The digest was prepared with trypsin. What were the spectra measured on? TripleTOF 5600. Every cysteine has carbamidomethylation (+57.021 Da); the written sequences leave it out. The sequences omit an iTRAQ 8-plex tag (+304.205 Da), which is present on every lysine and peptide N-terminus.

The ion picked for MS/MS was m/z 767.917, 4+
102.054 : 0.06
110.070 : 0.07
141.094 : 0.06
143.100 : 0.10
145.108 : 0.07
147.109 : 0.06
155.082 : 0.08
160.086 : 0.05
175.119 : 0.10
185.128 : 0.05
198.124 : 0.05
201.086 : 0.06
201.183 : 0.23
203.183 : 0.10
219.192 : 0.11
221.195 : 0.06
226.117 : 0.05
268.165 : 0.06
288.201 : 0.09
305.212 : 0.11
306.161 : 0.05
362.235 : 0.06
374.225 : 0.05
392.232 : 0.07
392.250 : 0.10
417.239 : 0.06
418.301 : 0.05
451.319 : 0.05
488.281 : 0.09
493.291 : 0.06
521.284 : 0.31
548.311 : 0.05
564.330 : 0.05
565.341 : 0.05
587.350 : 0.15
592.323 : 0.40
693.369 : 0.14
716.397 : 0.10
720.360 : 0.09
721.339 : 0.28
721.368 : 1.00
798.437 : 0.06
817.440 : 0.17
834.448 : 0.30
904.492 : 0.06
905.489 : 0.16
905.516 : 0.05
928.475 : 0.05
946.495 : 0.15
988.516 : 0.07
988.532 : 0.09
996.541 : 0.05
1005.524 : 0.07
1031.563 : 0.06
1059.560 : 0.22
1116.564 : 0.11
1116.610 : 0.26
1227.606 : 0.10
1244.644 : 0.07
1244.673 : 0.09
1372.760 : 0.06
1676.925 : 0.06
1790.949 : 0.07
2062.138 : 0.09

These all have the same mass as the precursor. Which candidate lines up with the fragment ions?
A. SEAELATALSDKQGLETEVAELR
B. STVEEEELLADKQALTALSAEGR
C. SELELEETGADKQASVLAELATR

A, which is SEAELATALSDKQGLETEVAELR. Looking at matched b and y ions, we get 19 for A, 5 for B and 4 for C.

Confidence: 99%
Peaks accounted for: 721.368 b4; 592.323 b3; 521.284 b2; 834.448 b5; 1116.610 y10; 1059.560 y9; 817.440 y7; 905.489 b6; 946.495 y8; 587.350 y5; 693.369 a4; 305.212 cleaved tag; 716.397 y6; 175.119 y1; 1227.606 y11-NH3; 392.250 b1; 288.201 y2; 988.532 b7-H2O; 488.281 y4; 1244.644 y11; 1676.925 y12; 201.086 int. EA; 493.291 a2; 102.054 Imm-E; 417.239 y3; 904.492 b12-NH3²⁺; 564.330 a3; 928.475 y8-H2O; 996.541 y15²⁺; 185.128 int. LA